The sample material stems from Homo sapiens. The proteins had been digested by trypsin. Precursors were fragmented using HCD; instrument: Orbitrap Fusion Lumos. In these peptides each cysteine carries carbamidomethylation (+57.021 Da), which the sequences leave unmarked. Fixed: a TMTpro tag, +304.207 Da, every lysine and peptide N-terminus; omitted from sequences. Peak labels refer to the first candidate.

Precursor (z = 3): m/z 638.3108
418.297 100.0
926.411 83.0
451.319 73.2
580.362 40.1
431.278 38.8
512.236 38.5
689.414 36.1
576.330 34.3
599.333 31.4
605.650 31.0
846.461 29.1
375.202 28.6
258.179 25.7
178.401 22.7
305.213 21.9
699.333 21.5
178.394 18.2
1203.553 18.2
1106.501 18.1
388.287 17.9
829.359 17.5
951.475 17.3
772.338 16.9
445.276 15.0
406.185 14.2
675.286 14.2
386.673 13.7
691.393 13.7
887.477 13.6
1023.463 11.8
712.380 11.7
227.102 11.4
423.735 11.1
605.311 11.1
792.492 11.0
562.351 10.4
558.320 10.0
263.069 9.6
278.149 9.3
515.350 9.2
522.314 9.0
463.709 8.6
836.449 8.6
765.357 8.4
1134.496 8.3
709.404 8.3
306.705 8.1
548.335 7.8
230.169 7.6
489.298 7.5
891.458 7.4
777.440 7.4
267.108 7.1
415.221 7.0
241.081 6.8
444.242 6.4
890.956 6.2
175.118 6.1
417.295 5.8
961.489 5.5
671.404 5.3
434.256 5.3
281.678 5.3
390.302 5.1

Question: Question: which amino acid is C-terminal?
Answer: R = arginine.

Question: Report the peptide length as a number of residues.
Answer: Number of residues: 15.

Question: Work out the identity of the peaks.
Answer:
418.297 b1
926.411 y9
512.236 y10++
605.650 precursor-H3PO4+++
305.213 cleaved tag
699.333 y14-H3PO4++
1203.553 y12-H3PO4
1106.501 y11-H3PO4
829.359 y8
772.338 y7
406.185 y3
675.286 y6
386.673 y7++
1023.463 y10
792.492 b5-H3PO4
515.350 b2
463.709 y9++
175.118 y1
390.302 a1

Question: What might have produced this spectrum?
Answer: LPPPT(ph)PPGPPGDACR (90%)

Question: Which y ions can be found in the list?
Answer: y1, y3, y6, y7, y8, y9 and y10.

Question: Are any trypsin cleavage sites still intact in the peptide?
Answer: No.

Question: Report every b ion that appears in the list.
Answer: b1 and b2.